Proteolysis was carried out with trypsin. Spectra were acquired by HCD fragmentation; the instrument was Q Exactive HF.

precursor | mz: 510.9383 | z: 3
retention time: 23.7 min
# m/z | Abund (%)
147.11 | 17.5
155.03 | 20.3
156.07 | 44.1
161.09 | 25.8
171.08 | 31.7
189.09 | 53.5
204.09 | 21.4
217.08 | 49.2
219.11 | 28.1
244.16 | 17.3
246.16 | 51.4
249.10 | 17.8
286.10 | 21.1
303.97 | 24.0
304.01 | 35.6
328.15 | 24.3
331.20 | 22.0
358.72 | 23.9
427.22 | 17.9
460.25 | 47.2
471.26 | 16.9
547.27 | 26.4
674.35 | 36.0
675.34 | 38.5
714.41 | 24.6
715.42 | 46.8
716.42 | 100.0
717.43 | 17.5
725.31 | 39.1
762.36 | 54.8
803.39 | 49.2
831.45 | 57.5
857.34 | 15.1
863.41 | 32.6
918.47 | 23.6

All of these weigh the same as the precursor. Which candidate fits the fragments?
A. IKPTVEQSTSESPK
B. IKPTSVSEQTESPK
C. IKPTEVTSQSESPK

The answer is C, IKPTEVTSQSESPK. Counting the matched b and y ions gives 6 for A, 4 for B and 8 for C.

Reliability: 0.99
Assigned peaks: 762.36 = y7; 460.25 = y4; 675.34 = y6; 863.41 = y8; 547.27 = y5; 328.15 = int PTE; 331.20 = y3; 427.22 = int PTEV; 147.11 = y1; 244.16 = y2